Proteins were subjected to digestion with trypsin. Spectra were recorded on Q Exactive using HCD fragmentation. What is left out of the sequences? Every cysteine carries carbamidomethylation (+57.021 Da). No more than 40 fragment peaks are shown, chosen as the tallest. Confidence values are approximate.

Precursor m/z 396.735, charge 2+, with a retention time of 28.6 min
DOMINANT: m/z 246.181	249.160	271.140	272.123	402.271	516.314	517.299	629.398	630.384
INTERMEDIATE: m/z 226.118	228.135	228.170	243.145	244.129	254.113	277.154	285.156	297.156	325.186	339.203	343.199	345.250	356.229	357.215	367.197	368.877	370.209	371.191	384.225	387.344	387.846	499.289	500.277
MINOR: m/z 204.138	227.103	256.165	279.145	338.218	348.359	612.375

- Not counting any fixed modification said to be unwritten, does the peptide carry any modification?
  The answer is no.

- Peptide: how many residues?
  It contains 7 residues.

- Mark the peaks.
  246.181 [y2], 345.250 [y3], 402.271 [y4], 516.314 [y5], 629.398 [y6], 277.154 [b2], 228.170 [y2-18], 499.289 [y5-17], 612.375 [y6-17], 249.160 [a2], 228.135 [internal LN], 256.165 [internal GVV], 271.140 [internal NGV], 285.156 [internal LNG], 370.209 [internal NGVV], 384.225 [internal LNGV]

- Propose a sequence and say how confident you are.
    YLNGVVK (99%)